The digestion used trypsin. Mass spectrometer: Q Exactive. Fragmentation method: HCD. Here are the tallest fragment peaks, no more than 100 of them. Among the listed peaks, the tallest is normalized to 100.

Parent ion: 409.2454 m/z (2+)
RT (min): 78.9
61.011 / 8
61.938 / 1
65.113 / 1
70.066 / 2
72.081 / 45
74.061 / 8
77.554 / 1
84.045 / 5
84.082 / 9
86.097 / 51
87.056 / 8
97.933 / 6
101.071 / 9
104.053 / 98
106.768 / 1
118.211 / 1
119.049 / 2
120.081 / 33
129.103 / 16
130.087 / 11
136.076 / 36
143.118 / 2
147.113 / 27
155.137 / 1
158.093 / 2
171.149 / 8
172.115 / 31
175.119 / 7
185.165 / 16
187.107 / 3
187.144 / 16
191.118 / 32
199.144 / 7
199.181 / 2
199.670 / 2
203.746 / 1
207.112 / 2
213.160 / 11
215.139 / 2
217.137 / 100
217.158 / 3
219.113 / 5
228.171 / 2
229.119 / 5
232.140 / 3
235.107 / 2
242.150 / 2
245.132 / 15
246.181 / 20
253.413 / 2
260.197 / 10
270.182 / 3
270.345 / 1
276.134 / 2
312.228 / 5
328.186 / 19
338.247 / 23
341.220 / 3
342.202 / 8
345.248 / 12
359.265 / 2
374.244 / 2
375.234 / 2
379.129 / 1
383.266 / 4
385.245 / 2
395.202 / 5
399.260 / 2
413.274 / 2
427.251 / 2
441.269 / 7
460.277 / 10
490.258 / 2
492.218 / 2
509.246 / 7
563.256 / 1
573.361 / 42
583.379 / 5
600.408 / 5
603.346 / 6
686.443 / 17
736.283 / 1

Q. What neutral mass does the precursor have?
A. Evaluating 2 × (m/z − 1.00728) gives 816.476 Da.

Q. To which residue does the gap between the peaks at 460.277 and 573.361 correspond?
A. Gap: 113.084 | Match: leucine or isoleucine (L/I) | Residue mass: 113.084

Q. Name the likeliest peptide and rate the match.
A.
1. MLLDVVK [99%]

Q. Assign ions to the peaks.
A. {"y1 +K": 147.113, "y2 +V": 246.181, "y3 +V": 345.248, "y4 +D": 460.277, "y5 +L": 573.361, "y6 +L": 686.443, "b2 +ML": 245.132, "y1-H2O": 129.103, "y1-NH3": 130.087, "y2-H2O": 228.171, "a2": 217.137, "internal-VV-CO": 171.149, "internal-VV": 199.144, "internal-LD": 229.119, "internal-LDV": 328.186, "internal-LLD": 342.202, "internal-LDVV": 427.251, "internal-LLDV": 441.269, "imm(V)": 72.081, "imm(K-NH3)": 84.082, "imm(L/I)": 86.097, "imm(M)": 104.053}

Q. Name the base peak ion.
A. m/z 217.137: a2, the first 2 residues (ML), charge 1+, minus CO.

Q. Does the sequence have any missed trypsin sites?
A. None were missed.

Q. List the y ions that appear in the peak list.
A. y1, y2, y3, y4, y5 and y6.

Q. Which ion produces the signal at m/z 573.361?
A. The ion y5 gives the peak at m/z 573.361; it corresponds to the last 5 residues (LDVVK), charge 1+.